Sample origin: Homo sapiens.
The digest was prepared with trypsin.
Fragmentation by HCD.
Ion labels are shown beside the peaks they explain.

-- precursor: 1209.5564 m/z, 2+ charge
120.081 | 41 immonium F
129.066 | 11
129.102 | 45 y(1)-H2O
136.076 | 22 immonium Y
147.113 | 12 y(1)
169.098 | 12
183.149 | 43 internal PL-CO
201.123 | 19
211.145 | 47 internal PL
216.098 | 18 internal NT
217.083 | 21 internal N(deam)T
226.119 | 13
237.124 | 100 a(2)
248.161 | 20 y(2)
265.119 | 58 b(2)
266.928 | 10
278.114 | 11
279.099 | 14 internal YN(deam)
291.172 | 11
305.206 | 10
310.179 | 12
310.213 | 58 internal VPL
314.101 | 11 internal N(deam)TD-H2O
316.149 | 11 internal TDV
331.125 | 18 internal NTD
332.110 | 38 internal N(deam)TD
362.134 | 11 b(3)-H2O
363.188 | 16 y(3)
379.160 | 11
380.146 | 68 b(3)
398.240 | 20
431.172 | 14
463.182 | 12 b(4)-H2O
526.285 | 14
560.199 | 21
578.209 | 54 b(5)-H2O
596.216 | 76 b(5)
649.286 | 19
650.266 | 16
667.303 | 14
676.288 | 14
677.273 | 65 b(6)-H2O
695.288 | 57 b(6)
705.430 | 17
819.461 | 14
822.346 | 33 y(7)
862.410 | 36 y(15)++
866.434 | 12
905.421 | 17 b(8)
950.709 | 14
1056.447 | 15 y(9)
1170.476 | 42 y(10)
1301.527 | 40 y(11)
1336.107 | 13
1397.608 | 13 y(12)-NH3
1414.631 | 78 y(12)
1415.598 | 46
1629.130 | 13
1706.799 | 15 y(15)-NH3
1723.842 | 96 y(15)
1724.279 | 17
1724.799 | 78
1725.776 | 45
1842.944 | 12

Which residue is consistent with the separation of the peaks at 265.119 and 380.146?
Between the peaks lies a gap of 115.027, matching asparagine (N) with deamidation, for which the residue mass is 115.027.

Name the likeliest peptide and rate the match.
TYN(deam)TDVPLVLMNSFNTDEDTK (99%)

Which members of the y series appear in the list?
y1, y2, y3, y7, y9, y10, y11, y12 and y15.